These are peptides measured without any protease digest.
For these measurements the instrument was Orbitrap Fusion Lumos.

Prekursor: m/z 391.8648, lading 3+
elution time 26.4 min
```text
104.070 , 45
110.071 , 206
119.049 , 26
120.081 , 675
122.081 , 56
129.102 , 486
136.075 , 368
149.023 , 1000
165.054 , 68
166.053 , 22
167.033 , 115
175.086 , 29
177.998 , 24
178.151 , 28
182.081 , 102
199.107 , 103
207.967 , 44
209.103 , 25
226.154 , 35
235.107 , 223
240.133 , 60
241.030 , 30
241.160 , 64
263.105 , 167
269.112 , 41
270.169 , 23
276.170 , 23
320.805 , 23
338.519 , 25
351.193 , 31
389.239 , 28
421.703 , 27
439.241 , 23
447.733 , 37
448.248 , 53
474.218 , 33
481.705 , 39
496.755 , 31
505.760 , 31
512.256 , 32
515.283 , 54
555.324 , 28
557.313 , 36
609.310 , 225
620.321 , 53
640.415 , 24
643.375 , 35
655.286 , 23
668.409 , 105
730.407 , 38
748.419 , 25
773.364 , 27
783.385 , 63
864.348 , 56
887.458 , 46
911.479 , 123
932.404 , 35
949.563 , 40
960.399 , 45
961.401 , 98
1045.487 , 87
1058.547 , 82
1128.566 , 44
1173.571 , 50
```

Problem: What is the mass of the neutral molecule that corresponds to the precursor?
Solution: It comes to 1172.573 Da, via (m/z − 1.00728) × 3.

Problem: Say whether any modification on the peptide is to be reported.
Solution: No, none.

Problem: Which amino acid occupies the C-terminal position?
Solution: The residue is tyrosine (Y).

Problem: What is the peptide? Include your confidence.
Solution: {"DFKKEEKSY": "very high"}

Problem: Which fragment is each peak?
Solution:
- immonium F, 120.081
- immonium Y, 136.075
- a2, 235.107
- b2, 263.105
- y7, 911.479
- y3^2, 199.107
- y1, 182.081
- y8, 1058.547
- y6, 783.385
- internal-KKEE, 515.283
- parent, 1173.571
- b7-H2O, 887.458
- y2, 269.112
- y7-NH3^2, 447.733
- internal-EEKS, 474.218
- b8^2, 496.755
- y5, 655.286